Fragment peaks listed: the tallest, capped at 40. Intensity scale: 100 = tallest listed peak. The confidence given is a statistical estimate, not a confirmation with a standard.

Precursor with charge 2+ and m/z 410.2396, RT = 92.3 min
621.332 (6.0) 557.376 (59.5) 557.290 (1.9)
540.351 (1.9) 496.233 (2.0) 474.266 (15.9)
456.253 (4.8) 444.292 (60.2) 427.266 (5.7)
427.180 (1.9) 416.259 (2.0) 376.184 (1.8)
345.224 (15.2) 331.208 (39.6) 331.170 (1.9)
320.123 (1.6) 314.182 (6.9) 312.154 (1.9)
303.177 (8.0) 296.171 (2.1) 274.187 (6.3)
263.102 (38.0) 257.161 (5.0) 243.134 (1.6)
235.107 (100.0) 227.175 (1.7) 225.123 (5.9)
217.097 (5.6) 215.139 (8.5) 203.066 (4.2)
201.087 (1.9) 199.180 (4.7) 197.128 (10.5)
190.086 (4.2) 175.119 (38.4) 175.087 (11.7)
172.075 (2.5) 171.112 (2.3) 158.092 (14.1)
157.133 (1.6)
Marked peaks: 158.092 y(1)-NH3; 171.112 int(LG); 175.119 y(1); 199.180 int(LL-CO); 227.175 int(LL); 235.107 a(2); 257.161 y(2)-NH3; 263.102 b(2); 274.187 y(2); 314.182 y(3)-NH3; 331.208 y(3); 376.184 b(3); 427.266 y(4)-NH3; 444.292 y(4); 540.351 y(5)-NH3; 557.376 y(5)
Candidate: DFLLGVR
Probability correct: 0.99
Mods: none
Formula: C38H62N10O10
Theoretical neutral mass: 818.4650 Da
Intensity explained: 76%
Cleavages seen: 5 of 6
Protein: Glycolate oxidase, GlcE subunit (glcE, Q5LMT3)
Location: 118-124
Species: Ruegeria pomeroyi

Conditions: Species in the dataset: Alteromonas macleodii and Ruegeria pomeroyi DSS-3. The digestion used trypsin. Measured on Orbitrap Fusion.